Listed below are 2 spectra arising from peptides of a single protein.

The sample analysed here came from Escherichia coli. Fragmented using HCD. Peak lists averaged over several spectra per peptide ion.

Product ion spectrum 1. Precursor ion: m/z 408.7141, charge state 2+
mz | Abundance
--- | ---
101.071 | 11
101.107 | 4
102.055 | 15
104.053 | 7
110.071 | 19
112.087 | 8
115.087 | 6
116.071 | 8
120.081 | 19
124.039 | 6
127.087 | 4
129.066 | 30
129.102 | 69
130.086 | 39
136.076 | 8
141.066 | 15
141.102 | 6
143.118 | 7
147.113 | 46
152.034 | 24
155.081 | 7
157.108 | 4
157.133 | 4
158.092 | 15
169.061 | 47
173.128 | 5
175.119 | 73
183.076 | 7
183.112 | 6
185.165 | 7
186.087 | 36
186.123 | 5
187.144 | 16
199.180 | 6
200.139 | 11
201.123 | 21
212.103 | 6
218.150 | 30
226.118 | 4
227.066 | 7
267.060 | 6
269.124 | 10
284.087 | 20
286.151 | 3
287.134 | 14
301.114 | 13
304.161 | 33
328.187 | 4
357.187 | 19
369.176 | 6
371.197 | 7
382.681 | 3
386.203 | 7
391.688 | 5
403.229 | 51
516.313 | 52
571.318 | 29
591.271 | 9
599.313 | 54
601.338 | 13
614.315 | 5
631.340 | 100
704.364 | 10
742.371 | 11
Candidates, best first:
#1 GQDLVER | 99%
Matched peaks:
631.340	y5
175.119	y1
516.313	y4
403.229	y3
169.061	b2-NH3
186.087	b2
304.161	y2
284.087	b3-NH3
158.092	a2
102.055	immonium E
287.134	y2-NH3
301.114	b3
101.071	immonium Q
742.371	y6-NH3
112.087	immonium R-NH3
386.203	y3-NH3
371.197	y6-H2O++
614.315	y5-NH3
157.108	y1-H2O
328.187	internal-DLV
286.151	y2-H2O

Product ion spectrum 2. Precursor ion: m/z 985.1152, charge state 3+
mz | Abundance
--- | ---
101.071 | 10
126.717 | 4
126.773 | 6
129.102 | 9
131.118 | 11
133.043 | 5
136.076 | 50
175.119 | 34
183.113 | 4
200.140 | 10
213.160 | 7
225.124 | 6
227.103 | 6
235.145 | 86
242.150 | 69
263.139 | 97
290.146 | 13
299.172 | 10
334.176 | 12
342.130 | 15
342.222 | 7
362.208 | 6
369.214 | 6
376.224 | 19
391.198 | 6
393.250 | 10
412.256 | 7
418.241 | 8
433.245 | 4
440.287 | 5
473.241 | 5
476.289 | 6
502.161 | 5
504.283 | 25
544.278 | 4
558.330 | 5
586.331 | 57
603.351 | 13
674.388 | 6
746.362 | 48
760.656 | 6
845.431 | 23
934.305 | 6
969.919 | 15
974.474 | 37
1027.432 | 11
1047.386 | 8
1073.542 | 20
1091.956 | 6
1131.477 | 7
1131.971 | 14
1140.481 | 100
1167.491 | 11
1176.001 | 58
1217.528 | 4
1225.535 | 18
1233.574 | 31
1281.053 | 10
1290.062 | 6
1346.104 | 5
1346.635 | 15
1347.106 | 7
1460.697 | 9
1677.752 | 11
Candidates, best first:
#1 YVLQVAPEDC(+57.02)TGC(+57.02)NLC(+57.02)VEVC(+57.02)PAKDR | 99%
Matched peaks:
1140.481	y19++
263.139	b2
235.145	a2
242.150	internal-LQ
1176.001	y20++
586.331	y5
136.076	immonium Y
746.362	y6
974.474	y8
175.119	y1
1233.574	y10
504.283	b4
845.431	y7
1073.542	y9
376.224	b3
1225.535	y21++
969.919	y16++
342.130	internal-PED
1131.971	y19-NH3++
603.351	b5
290.146	y2
1677.752	y14
1027.432	y17++
1167.491	y20-NH3++
200.140	internal-AK
101.071	immonium Q
299.172	internal-QVA
1281.053	y22-NH3++
1460.697	y12
418.241	y3
213.160	internal-VL
412.256	internal-LQVA
1131.477	y19-H2O++
674.388	b6
227.103	internal-PE
1091.956	y18++
476.289	a4
502.161	internal-PEDC(+57.02)
1346.104	y23++
133.043	immonium C(cam)
440.287	internal-VLQV

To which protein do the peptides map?
Probable pyruvate-flavodoxin oxidoreductase (ydbK, P52647).

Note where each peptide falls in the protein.
GQDLVER (594-600), YVLQVAPEDCTGCNLCVEVCPAKDR (736-760).

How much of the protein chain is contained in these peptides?
32 of the 1174 residues, or 3%.